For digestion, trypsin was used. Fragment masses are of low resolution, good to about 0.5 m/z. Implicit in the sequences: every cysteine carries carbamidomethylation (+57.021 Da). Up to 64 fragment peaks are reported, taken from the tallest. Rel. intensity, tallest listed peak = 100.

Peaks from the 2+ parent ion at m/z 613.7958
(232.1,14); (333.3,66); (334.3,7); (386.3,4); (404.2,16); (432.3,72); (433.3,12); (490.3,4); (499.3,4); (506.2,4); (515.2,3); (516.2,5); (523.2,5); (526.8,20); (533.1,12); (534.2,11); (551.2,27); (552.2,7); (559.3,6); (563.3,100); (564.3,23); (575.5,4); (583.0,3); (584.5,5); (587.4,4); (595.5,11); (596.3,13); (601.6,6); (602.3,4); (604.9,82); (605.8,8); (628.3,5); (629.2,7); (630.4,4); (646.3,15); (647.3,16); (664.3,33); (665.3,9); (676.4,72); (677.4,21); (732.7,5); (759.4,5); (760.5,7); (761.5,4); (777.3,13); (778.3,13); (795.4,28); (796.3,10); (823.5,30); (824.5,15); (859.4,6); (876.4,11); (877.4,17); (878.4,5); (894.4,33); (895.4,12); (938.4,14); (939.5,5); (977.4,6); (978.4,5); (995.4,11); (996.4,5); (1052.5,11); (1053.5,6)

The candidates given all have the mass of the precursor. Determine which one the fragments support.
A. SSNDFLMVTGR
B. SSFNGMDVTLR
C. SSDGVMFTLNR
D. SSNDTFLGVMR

The answer is SSNDFLMVTGR, option A. Matched b and y fragment ions: 15 for A, 3 for B, 3 for C and 6 for D.

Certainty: 0.99
Annotated peaks: 232.1 y2 | 333.3 y3 | 432.3 y4 | 563.3 y5 | 676.4 y6 | 823.5 y7 | 938.4 y8 | 526.8 y9++ | 404.2 b4 | 551.2 b5 | 664.3 b6 | 795.4 b7 | 894.4 b8 | 995.4 b9 | 386.3 b4-H2O | 533.1 b5-H2O | 646.3 b6-H2O | 647.3 b6-NH3 | 777.3 b7-H2O | 778.3 b7-NH3 | 876.4 b8-H2O | 877.4 b8-NH3 | 977.4 b9-H2O | 523.2 a5 | 1052.5 y9 or b10 | 604.9 precursor-H2O++ | 433.3 y4 M+1 | 552.2 b5 M+1 | 564.3 y5 M+1 | 665.3 b6 M+1 | 677.4 y6 M+1 | 796.3 b7 M+1 | 824.5 y7 M+1 | 878.4 b8-NH3 M+1 | 895.4 b8 M+1 | 939.5 y8 M+1 | 996.4 b9 M+1